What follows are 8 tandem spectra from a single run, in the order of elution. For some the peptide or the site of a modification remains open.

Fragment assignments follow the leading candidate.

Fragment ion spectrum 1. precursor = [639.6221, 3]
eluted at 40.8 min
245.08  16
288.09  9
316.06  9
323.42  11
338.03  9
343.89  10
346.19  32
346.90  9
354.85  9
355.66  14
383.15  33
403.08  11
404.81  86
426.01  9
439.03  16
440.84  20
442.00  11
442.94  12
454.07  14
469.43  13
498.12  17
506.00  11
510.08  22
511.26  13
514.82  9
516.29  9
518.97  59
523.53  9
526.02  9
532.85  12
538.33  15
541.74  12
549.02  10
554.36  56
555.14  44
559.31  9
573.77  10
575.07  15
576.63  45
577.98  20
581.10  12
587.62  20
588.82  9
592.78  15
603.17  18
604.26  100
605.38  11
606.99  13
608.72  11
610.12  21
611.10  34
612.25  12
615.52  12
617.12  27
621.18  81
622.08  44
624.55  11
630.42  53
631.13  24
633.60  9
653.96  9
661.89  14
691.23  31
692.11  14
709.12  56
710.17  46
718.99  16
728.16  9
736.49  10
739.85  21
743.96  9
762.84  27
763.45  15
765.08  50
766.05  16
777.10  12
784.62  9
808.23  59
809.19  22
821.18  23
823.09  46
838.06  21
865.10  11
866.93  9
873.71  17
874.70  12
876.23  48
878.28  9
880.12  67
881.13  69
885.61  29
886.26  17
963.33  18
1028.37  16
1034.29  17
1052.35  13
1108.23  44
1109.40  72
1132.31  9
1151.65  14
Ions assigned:
439.03,y3
765.08,y6
383.15,y6++
880.12,y7
1108.23,y8
604.26,y9++
610.12,b6
709.12,b7
808.23,b8
404.81,b8++
518.97,b9++
576.63,b10++
624.55,b11++
554.36,y8++ or y4
766.05,y6 isotope
809.19,b8 isotope
Match: NHASVTVVC(nem)DPNDYEK as its M+1 isotope
Probability: 0.99
Theoretical neutral mass: 1914.8418 Da | Intensity explained: 32%

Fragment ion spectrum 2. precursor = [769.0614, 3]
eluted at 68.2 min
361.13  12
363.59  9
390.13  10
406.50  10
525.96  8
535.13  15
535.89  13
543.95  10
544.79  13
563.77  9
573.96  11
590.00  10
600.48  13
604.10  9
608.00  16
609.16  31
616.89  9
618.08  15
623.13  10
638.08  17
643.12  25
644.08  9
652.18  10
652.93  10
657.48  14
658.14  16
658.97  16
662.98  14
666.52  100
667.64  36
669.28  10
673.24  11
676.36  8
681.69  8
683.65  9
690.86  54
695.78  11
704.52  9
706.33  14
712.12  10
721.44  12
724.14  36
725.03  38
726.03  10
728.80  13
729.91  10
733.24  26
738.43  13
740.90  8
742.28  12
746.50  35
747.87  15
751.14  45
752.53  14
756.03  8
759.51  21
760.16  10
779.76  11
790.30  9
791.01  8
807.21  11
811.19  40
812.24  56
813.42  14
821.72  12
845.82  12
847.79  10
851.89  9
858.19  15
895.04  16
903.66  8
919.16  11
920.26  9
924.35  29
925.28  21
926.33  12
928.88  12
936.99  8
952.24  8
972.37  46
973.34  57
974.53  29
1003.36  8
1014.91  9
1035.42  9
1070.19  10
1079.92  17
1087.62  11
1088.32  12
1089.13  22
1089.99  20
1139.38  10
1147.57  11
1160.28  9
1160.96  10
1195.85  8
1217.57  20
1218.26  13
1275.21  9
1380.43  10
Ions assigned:
361.13,y3
724.14,y6
811.19,y7
924.35,y8
1087.62,y9
666.52,y11++
858.19,b8
973.34,b9
609.16,b11++
1380.43,b12
690.86,b12++
791.01,b14++
972.37,b17++
925.28,y8 isotope
974.53,b9 isotope
Match: RSEN(deam)GVITDPFYLSPEHTLK as its M+1 isotope
Probability: 0.80
Not ruled out: RSENGVITDPFYLSPEHTLK as its M+2 isotope [0.10]
The extra dalton could be deamidation or an isotope peak.

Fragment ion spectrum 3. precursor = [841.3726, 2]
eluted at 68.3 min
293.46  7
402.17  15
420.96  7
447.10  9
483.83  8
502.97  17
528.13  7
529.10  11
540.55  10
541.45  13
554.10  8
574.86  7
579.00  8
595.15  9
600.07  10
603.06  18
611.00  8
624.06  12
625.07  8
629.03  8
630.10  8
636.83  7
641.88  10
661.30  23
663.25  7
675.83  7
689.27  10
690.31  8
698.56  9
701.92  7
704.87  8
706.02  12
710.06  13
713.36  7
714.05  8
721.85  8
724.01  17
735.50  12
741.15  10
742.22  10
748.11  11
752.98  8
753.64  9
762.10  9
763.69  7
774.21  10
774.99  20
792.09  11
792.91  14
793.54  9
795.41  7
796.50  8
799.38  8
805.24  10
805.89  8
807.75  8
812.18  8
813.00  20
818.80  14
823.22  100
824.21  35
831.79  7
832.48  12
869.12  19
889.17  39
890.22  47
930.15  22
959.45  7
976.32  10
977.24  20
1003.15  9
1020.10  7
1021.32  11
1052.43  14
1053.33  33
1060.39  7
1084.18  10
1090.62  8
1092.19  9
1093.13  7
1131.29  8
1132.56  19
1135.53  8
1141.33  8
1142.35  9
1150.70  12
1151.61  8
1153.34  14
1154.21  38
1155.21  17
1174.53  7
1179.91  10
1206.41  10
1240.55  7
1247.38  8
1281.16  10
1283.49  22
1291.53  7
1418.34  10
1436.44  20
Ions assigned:
402.17,y4
661.30,y7
889.17,y8
1052.43,y9
1153.34,y10
641.88,y11++
528.13,b4
629.03,b5
792.09,b6
1020.10,b7
611.00,b5-H2O
774.21,b6-H2O
831.79,prec-H2O++
Match: GC(nem)LETYC(nem)SATGVAR as its M+1 isotope
Probability: 0.90
Theoretical neutral mass: 1679.7283 Da | Intensity explained: 13%

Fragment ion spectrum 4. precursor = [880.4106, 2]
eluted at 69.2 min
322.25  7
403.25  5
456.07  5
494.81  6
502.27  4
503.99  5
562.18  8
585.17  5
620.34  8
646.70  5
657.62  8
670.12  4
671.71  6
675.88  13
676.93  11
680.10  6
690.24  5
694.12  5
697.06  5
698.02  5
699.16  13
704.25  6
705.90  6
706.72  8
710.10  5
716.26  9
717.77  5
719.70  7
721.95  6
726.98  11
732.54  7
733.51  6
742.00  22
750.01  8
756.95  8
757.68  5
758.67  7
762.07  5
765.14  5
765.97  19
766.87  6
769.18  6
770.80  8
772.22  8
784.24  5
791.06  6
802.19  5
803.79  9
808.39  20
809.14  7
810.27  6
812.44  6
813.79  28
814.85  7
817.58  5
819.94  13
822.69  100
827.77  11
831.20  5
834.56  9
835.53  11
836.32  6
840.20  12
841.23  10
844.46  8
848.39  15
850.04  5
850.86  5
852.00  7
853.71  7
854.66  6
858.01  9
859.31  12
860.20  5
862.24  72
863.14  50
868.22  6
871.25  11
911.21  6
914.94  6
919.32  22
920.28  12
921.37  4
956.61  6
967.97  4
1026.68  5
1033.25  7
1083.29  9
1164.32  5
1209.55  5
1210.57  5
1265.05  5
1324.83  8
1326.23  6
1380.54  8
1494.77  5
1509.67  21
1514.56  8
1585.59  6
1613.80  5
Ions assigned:
791.06,y6
848.39,y7
919.32,y8
726.98,b6
840.20,b7
911.21,b8
1083.29,b10
831.20,y7-NH3
699.16,a6
920.28,y8 isotope
Match: HIEDTMIAGDWISDR as its M+1 isotope
Probability: 0.98
Theoretical neutral mass: 1757.8043 Da | Intensity explained: 11%

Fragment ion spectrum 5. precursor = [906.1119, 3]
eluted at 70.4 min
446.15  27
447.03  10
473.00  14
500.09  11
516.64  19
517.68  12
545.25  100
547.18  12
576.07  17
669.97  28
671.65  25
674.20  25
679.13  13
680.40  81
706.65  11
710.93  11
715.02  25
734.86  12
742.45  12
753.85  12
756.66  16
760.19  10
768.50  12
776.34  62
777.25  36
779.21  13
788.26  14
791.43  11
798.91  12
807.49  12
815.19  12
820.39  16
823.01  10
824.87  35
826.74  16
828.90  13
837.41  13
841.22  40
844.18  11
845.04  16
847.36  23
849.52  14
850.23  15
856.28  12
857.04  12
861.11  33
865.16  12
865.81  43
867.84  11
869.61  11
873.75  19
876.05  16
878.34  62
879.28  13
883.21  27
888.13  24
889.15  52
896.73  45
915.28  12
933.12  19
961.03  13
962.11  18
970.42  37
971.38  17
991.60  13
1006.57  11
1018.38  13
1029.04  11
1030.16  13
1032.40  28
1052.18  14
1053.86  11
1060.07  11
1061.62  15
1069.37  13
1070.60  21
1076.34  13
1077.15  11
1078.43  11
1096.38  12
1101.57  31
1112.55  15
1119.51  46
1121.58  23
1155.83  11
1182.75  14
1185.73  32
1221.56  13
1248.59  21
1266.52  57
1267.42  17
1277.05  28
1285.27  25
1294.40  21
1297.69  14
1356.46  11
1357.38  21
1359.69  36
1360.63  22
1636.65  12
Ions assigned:
576.07,y5
776.34,y7
889.15,y8
1359.69,y12
680.40,y12++
1356.46,b12
970.42,b17++
1070.60,b19++
1185.73,b21++
1285.27,b23++
777.25,y7 isotope
1360.63,y12 isotope
Match: NREVVADEDLTNPNMQISLTEAQK as its M+1 isotope
Probability: 0.35
Not ruled out: N(deam)REVVADEDLTNPNMQISLTEAQK [0.15]; NREVVADEDLTN(deam)PNMQISLTEAQK [0.10]; something unlisted [0.40]
The extra dalton could be deamidation or an isotope peak.

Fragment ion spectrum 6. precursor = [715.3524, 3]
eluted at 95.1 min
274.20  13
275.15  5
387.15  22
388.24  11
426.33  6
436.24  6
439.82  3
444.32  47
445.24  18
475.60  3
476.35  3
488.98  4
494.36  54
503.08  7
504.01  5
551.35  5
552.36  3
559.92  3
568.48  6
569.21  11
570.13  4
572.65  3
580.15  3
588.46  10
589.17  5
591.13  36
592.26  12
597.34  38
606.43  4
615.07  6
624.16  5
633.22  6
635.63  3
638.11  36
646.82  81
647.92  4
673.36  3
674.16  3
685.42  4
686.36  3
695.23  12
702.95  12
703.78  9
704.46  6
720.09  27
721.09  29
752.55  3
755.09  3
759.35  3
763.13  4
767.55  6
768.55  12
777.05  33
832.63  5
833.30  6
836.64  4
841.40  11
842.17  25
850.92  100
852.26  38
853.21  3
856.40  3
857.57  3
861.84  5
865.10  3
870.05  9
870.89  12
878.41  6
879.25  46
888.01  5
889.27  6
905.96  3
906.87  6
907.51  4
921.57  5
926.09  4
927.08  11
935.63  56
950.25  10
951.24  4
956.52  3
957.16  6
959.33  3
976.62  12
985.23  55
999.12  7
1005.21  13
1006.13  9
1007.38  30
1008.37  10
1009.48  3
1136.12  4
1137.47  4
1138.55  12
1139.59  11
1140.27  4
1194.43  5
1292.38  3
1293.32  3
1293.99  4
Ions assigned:
274.20,y2
387.15,y3
444.32,y4
591.13,y5
720.09,y6
950.25,y8
1007.38,y9
1138.55,y10
1005.21,b9
503.08,b9++
597.34,b11++
1292.38,b12
646.82,b12++
777.05,b14++
879.25,b16++
935.63,b17++
985.23,b18++
833.30,y7-H2O
494.36,b9-H2O++
841.40,b15-H2O++
870.05,b16-H2O++
445.24,y4 isotope
592.26,y5 isotope
951.24,y8 isotope
1006.13,b9 isotope
1008.37,y9 isotope
Match: HLDNNNPTVMGVMEFGIVR as its M+1 isotope
Probability: 0.90
Theoretical neutral mass: 2142.0350 Da | Intensity explained: 53%

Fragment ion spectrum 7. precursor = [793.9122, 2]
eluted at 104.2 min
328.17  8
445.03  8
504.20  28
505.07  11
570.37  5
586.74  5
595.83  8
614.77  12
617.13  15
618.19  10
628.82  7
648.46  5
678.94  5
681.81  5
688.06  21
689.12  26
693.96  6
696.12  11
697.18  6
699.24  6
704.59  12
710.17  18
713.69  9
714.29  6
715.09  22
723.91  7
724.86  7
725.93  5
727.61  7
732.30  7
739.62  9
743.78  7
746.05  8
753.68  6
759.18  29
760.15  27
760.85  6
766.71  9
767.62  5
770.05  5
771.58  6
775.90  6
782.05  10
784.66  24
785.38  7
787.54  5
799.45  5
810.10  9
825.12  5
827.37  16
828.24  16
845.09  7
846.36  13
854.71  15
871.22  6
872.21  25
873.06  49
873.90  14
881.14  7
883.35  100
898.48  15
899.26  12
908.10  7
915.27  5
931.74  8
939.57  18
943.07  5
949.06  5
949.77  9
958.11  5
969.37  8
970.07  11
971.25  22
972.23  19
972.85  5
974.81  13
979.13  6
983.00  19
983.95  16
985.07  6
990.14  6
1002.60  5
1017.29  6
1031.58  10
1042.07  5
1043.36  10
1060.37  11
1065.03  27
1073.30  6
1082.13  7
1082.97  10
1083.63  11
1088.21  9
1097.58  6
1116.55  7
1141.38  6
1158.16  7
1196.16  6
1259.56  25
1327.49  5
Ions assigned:
504.20,y4
617.13,y5
688.06,y6
759.18,y7
872.21,y8
971.25,y9
743.78,y13++
328.17,b2
714.29,b6
827.37,b7
969.37,b9
696.12,b6-H2O
505.07,y4 isotope
697.18,b6-H2O isotope
Match: VC(nem)TDAVLAAIDIEK as its M+1 isotope
Probability: 0.99
Theoretical neutral mass: 1584.8069 Da | Intensity explained: 18%

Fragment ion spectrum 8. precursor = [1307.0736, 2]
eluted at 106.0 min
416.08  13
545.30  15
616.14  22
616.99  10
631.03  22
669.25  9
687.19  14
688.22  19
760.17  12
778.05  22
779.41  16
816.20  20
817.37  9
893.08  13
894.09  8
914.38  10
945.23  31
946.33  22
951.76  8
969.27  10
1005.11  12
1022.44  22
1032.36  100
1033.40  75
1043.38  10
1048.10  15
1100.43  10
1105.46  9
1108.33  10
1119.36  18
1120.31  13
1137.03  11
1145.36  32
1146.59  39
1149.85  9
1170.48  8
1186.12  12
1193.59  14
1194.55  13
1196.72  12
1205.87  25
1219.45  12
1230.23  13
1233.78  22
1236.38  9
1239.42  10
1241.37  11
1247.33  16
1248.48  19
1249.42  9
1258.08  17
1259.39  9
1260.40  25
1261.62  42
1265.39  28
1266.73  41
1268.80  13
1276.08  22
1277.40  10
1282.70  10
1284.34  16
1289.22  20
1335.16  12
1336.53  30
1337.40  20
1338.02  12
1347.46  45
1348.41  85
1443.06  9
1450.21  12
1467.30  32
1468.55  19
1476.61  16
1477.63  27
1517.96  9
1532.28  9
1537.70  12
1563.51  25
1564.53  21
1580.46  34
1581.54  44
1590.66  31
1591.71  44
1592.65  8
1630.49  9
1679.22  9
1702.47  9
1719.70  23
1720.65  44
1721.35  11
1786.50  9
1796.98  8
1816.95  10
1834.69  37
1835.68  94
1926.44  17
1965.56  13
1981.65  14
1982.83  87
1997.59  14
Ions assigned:
416.08,y4
545.30,y5
616.14,y6
687.19,y7
816.20,y8
945.23,y9
1032.36,y10
1145.36,y11
1260.40,y12
1347.46,y13
1476.61,y14
1590.66,y15
1719.70,y16
1834.69,y17
1981.65,y18
1048.10,y19++
631.03,b6
778.05,b7
893.08,b8
1022.44,b9
1265.39,b11
1467.30,b13
1580.46,b14
669.25,y7-H2O
760.17,b7-H2O
1119.36,b10-NH3
1247.33,b11-H2O
1563.51,b14-NH3
1108.33,a10
616.99,y6 isotope
817.37,y8 isotope
894.09,b8 isotope
946.33,y9 isotope
1033.40,y10 isotope
1120.31,b10-NH3 isotope
1564.53,b14-NH3 isotope
Match: DSGEELFDENESDISEEAAEVVAK as its M+1 isotope
Probability: 0.80
Not ruled out: DSGEELFDEN(deam)ESDISEEAAEVVAK [0.20]
The extra dalton could be deamidation or an isotope peak.

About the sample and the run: Protease for the digest: trypsin. The peptide ions were fragmented by CID; the mass spectrometer was Orbitrap Fusion Lumos. Fragment masses are of low resolution, good to about 0.5 m/z.